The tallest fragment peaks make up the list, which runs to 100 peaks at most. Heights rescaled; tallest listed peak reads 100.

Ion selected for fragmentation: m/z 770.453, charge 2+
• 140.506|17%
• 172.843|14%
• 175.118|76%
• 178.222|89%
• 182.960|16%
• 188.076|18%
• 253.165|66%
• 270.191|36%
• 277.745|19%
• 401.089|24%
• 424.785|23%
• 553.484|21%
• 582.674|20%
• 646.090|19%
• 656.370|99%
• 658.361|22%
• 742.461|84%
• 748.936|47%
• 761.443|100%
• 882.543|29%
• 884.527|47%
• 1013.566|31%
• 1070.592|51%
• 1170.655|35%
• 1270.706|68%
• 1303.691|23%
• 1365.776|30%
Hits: {"LRTVGELIQNQIR": "99%"}
Modifications: none; Monoisotopic mass: 1538.8893 Da; Matched intensity: 58%; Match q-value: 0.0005; Species: Mycolicibacterium smegmatis; Stretches of unproven order: L1-R2, T3-V4, Q9-I12
Peak assignments:
175.118  y1
658.361  y5
884.527  y7
1013.566  y8
1070.592  y9
1270.706  y11
270.191  b2
656.370  b6
882.543  b8
1365.776  b12
253.165  b2-NH3
761.443  p-H2O 2+

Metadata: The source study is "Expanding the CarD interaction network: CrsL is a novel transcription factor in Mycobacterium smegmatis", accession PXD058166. Species of origin: Mycolicibacterium smegmatis. Conditions of this sample: material: cells; genotype: CarD-FLAG; treatment: anhydrotetracycline induction; dose: 1 ng/mL anhydrotetracycline; time: stationary phase (24 h); medium: Middlebrook 7H9 with 0.2% glycerol and 0.05% Tween 80; extract: anti-FLAG immunoprecipitation eluate. Digestion: trypsin. Instrument used: Orbitrap Fusion Lumos. Fragmentation used: HCD.